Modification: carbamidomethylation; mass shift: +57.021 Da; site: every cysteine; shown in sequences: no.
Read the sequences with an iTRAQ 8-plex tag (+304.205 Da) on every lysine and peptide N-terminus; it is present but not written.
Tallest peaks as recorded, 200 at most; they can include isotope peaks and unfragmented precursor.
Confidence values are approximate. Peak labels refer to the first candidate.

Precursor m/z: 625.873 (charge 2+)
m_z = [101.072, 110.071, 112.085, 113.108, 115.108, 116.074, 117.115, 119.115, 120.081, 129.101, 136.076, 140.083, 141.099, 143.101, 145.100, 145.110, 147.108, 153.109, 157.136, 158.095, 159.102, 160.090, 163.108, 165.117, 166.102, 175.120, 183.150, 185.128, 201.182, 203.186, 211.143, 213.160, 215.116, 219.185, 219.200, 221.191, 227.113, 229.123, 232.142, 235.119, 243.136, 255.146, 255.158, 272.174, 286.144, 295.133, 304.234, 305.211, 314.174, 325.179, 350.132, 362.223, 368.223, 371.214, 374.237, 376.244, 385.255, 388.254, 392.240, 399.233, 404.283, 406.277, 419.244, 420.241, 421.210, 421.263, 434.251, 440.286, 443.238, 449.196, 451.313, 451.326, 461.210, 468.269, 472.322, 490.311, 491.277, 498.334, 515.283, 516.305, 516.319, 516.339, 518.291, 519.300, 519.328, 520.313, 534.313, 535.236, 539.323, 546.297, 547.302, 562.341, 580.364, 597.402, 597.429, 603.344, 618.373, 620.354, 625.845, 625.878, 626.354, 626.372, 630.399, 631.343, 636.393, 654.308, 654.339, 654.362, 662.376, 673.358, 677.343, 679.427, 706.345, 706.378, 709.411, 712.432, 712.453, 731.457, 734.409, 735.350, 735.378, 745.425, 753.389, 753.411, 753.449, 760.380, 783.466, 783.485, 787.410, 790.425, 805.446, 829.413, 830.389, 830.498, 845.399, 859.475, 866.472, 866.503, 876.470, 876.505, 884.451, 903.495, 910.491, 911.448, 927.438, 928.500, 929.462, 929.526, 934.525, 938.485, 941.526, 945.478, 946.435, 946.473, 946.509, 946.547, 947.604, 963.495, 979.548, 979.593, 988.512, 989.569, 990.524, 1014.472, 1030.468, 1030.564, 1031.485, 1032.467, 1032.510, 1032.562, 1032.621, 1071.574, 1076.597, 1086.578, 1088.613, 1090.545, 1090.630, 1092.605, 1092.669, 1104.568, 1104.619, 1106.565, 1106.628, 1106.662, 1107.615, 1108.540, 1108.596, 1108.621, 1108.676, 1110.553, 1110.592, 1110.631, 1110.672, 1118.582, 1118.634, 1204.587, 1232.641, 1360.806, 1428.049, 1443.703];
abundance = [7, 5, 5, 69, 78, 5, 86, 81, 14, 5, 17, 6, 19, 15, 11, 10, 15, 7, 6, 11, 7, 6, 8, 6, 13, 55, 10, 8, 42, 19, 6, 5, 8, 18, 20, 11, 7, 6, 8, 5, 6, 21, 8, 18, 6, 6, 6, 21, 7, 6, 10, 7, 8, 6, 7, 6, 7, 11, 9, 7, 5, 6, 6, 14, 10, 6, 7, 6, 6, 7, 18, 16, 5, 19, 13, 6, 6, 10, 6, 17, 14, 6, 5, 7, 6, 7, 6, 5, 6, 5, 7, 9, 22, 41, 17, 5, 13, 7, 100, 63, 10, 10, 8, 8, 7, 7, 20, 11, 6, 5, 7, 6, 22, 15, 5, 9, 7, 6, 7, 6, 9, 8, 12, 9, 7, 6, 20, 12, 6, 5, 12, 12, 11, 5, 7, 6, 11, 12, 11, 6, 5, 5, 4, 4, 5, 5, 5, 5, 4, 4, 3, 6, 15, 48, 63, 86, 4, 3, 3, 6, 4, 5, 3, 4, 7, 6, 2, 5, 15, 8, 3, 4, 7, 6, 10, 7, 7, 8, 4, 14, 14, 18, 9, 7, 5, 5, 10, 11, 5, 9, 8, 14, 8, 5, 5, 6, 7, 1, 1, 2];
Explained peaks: [(175.12, "y1+ +R"), (272.17, "y2+ +P"), (385.26, "y3+ +I"), (498.33, "y4+ +I"), (597.40, "y5+ +V"), (712.43, "y6+ +D"), (783.47, "y7+ +A"), (392.24, "y7++"), (468.27, "b1+ +Y"), (654.34, "b3+ +AD"), (753.41, "b4+ +V"), (866.50, "b5+ +I"), (979.59, "b6+ +I"), (158.10, "y1-NH3+"), (255.15, "y2-NH3+"), (368.22, "y3-NH3+"), (440.29, "a1+"), (136.08, "immonium Y"), (305.21, "whole tag"), (113.11, "reporter"), (115.11, "reporter"), (117.12, "reporter"), (119.12, "reporter")]
Peptide candidates:
* YADVIIPR, 99%
Modifications: only the fixed ones
Elemental formula: C51[13C]7H95N14[15N]O15
Monoisotopic mass: 1249.7337 Da
Cleavages seen: 7 of 7
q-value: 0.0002
Observed mass: 1249.731 Da
Residues whose order the peaks leave open: none

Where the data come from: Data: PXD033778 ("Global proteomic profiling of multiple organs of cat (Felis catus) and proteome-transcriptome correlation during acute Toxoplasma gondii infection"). Source species: Felis catus. Sample details: time: 7 days post-infection. enzyme=trypsin. The mass spectrometer was TripleTOF 5600.